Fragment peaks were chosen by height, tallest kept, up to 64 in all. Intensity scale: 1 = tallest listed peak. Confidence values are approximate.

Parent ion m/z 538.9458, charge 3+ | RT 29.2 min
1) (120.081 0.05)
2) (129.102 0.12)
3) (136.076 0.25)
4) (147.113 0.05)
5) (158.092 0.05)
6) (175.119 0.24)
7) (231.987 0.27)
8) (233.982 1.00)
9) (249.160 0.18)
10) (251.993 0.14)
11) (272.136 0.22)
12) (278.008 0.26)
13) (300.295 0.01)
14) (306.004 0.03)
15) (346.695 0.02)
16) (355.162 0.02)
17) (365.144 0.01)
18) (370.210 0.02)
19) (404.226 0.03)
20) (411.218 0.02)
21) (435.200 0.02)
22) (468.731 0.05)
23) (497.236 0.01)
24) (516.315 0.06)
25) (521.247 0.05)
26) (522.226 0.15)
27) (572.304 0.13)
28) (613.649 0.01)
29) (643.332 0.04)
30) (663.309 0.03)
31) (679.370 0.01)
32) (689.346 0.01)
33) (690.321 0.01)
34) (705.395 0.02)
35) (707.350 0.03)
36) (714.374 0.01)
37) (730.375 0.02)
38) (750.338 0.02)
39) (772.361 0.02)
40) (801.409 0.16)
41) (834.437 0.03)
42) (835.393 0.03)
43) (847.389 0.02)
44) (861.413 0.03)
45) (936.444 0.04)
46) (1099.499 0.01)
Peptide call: HRLDLGEDYPSGKK
Reliability: 90%
Modifications: none
Elemental formula: C70H111N21O23
Calculated mass: 1613.8162 Da
Precursor error: -0.4 ppm
Bonds covered: 5 of 13
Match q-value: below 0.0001
From protein: ATP-dependent RNA helicase DHX15 (Dhx15, O35286)
Organism: Mus musculus
Observed mass: 1613.816 Da
Fragment matches:
1) (120.081 0.05) "?"
2) (129.102 0.12) "y1-H2O"
3) (136.076 0.25) "Imm-Y"
4) (147.113 0.05) "y1"
5) (158.092 0.05) "?"
6) (175.119 0.24) "?"
7) (231.987 0.27) "?"
8) (233.982 1.00) "?"
9) (249.160 0.18) "?"
10) (251.993 0.14) "?"
11) (272.136 0.22) "?"
12) (278.008 0.26) "?"
13) (300.295 0.01) "?"
14) (306.004 0.03) "?"
15) (346.695 0.02) "b6^2"
16) (355.162 0.02) "?"
17) (365.144 0.01) "?"
18) (370.210 0.02) "?"
19) (404.226 0.03) "?"
20) (411.218 0.02) "b7^2"
21) (435.200 0.02) "?"
22) (468.731 0.05) "b8^2"
23) (497.236 0.01) "?"
24) (516.315 0.06) "y5"
25) (521.247 0.05) "?"
26) (522.226 0.15) "?"
27) (572.304 0.13) "?"
28) (613.649 0.01) "?"
29) (643.332 0.04) "?"
30) (663.309 0.03) "?"
31) (679.370 0.01) "y6"
32) (689.346 0.01) "?"
33) (690.321 0.01) "?"
34) (705.395 0.02) "?"
35) (707.350 0.03) "?"
36) (714.374 0.01) "?"
37) (730.375 0.02) "y13-H2O^2"
38) (750.338 0.02) "?"
39) (772.361 0.02) "?"
40) (801.409 0.16) "?"
41) (834.437 0.03) "?"
42) (835.393 0.03) "?"
43) (847.389 0.02) "?"
44) (861.413 0.03) "?"
45) (936.444 0.04) "b8"
46) (1099.499 0.01) "b9"

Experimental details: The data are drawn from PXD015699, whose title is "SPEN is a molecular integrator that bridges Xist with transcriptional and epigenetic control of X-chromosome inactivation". Organism of origin: Mus musculus. The sample: material: nuclear extract; extract: GFP-trap immunoprecipitate. Protease for the digest: trypsin. MS2 spectra: HCD, acquired on Q Exactive HF-X.